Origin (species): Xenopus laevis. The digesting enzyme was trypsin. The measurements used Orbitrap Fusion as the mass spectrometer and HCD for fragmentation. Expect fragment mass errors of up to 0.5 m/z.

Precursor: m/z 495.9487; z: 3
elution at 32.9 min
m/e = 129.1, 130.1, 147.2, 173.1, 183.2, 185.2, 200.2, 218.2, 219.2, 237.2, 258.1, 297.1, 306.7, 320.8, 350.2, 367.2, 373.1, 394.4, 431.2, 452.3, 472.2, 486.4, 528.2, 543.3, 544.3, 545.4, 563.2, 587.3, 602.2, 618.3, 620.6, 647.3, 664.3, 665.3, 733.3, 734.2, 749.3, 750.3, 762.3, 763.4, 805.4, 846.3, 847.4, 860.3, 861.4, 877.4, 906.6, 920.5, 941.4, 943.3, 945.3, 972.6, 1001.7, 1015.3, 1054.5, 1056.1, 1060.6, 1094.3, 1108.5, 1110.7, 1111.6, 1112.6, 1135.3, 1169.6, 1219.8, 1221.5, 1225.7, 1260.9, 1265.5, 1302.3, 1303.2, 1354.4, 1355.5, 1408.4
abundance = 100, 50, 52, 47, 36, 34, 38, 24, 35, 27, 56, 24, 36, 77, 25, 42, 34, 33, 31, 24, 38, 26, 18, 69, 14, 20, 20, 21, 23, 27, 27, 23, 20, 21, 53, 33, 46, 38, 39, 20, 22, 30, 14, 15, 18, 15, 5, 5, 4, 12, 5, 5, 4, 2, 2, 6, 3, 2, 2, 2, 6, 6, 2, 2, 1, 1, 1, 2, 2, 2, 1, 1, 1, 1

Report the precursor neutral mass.
1484.824 Da [(m/z − 1.00728) × 3].

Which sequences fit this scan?
FVKPAPIDQELTK
How sure: 0.99
Next best: -

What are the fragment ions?
y1-H2O = 129.1; b6^2 = 320.8; b5 = 543.3; y6 = 733.3; y1 = 147.2; y6^2 = 367.2; b4 or y8^2 = 472.2; a2 = 219.2; y7 = 846.3; y11^2 = 620.6; y5 = 618.3; b10^2 = 563.2; y7+i = 847.4; b5+i = 544.3; y8 = 943.3; y10 = 1111.6

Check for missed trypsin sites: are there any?
No.

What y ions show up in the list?
y1, y5, y6, y7, y8, y10 and y11.